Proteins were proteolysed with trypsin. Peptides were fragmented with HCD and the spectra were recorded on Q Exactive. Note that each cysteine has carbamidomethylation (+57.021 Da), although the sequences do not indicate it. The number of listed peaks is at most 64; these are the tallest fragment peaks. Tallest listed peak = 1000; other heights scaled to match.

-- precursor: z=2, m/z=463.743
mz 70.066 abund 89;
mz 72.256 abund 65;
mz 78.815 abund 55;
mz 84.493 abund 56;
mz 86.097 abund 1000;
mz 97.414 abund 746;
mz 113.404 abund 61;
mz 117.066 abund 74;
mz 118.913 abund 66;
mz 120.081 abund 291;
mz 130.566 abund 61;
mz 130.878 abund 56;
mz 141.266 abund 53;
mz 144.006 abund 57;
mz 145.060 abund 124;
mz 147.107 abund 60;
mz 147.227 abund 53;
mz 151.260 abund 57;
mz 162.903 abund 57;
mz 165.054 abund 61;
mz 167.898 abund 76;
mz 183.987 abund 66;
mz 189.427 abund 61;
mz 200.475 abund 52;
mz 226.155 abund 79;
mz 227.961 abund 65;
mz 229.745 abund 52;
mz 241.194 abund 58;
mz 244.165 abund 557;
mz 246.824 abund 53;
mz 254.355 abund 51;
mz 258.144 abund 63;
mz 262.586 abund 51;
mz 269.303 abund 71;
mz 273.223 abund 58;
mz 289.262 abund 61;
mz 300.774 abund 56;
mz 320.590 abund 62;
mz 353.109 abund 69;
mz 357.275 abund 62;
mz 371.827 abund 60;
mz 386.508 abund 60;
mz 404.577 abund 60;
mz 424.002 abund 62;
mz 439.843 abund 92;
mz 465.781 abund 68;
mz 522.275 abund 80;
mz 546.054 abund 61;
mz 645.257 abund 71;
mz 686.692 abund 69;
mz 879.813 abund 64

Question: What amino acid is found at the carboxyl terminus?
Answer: Lysine (K).

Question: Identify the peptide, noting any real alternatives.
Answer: SGLFFMPK (prob. 0.95)

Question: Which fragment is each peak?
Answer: y2 244.165; y4 522.275; b2 145.060; b3 258.144; y2-H2O 226.155; a2 117.066; imm P 70.066; imm L/I 86.097; imm F 120.081

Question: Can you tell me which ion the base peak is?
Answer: The ion observed at m/z 86.097 is imm L/I. It represents the immonium ion of leucine or isoleucine.